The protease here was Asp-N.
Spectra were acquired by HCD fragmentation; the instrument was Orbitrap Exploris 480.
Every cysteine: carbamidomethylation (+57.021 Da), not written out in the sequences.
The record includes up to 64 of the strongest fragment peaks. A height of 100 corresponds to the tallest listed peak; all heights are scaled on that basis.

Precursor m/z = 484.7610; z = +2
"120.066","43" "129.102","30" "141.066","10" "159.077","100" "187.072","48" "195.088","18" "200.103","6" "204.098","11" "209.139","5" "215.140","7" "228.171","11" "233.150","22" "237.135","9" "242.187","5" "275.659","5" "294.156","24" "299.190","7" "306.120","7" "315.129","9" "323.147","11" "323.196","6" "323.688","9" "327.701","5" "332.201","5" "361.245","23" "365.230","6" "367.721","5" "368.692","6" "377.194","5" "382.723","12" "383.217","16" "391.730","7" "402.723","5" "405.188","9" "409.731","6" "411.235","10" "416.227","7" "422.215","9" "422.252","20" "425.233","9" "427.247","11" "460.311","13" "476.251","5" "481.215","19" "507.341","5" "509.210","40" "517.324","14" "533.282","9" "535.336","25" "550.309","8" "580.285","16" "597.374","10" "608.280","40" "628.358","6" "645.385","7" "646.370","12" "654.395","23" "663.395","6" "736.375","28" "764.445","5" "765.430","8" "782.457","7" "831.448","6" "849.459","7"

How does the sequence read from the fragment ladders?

Precursor m/z 484.7610 at 2+ works out to 967.507 Da neutral mass.

Start at 19.018 (water plus a proton) and follow the y series from the C-terminus:
y1 120.066: +101.048 = T
y2 233.150: +113.084 = L/I
y3 361.245: +128.095 = K
y4 460.311: +99.066 = V
y5 597.374: +137.063 = H
y6 654.395: +57.021 = G
y7 782.457: +128.062 = Q
Final y -> MH+: 186.06 = possibly A + D, or E + G (order not shown)

b series | from N-terminus | start H+ (1.007):
b 187.072: +186.065 = possibly W, or A + D, or E + G (order not shown)
b 315.129: +128.057 = Q
b 509.210: +194.081 = possibly G + H (order not shown)
b 608.280: +99.070 = V
b 736.375: +128.095 = K
b 849.459: +113.084 = L/I
Mass difference, last b ion to MH+ minus H2O: 101.05 = T

Result: [gap 186.065]QGHVKLT, incomplete where a mass is shown. Any L could be I.

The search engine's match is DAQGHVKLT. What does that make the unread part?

186.065 = DA (calculated 186.064)
Total: 967.509 Da calculated, 967.507 Da from the precursor.

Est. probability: 99%
Fragment matches: 120.066 = y(1); 159.077 = a(2); 187.072 = b(2); 195.088 = internal GH; 200.103 = internal AQ; 209.139 = internal HV-CO; 215.140 = y(2)-H2O; 228.171 = internal VK; 233.150 = y(2); 237.135 = internal HV; 242.187 = internal KL; 294.156 = internal GHV; 299.190 = y(5) 2+; 315.129 = b(3); 323.147 = internal QGH; 327.701 = y(6) 2+; 361.245 = y(3); 365.230 = internal HVK; 368.692 = b(7) 2+; 382.723 = y(7)-H2O 2+; 383.217 = y(7)-NH3 2+; 391.730 = y(7) 2+; 416.227 = b(8)-H2O 2+; 422.215 = internal QGHV; 422.252 = internal GHVK; 425.233 = b(8) 2+; 427.247 = y(8) 2+; 460.311 = y(4); 476.251 = precursor-NH3 2+; 481.215 = a(5); 509.210 = b(5); 580.285 = a(6); 597.374 = y(5); 608.280 = b(6); 654.395 = y(6); 736.375 = b(7); 764.445 = y(7)-H2O; 765.430 = y(7)-NH3; 782.457 = y(7); 831.448 = b(8)-H2O; 849.459 = b(8)